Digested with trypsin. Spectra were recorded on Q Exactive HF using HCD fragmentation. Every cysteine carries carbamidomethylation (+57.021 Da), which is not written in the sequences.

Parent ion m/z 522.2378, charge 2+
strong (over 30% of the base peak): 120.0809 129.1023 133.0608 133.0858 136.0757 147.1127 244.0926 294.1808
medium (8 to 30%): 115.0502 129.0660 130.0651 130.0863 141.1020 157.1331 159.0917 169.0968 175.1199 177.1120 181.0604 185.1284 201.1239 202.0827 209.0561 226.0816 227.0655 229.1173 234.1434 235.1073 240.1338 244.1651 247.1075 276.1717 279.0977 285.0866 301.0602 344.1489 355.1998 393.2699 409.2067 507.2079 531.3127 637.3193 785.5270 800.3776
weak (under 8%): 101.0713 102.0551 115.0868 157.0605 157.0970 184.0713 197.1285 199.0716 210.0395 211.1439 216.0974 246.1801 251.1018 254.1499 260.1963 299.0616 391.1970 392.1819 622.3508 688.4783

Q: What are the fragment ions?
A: y1 +K at 147.1127, y2 +F at 294.1808, y3 +D at 409.2067, y5 +DL at 637.3193, y6 +Y at 800.3776, b2 +DQ at 244.0926, y1-H2O at 129.1023, y1-NH3 at 130.0863, y2-H2O at 276.1717, y3-H2O at 391.1970, y3-NH3 at 392.1819, b2-H2O at 226.0816, b2-NH3 at 227.0655, a2 at 216.0974, internal YDLD at 507.2079, immonium Q at 101.0713, immonium F at 120.0809, immonium Y at 136.0757

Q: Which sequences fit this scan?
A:
#1 DQYDLDFK [confident]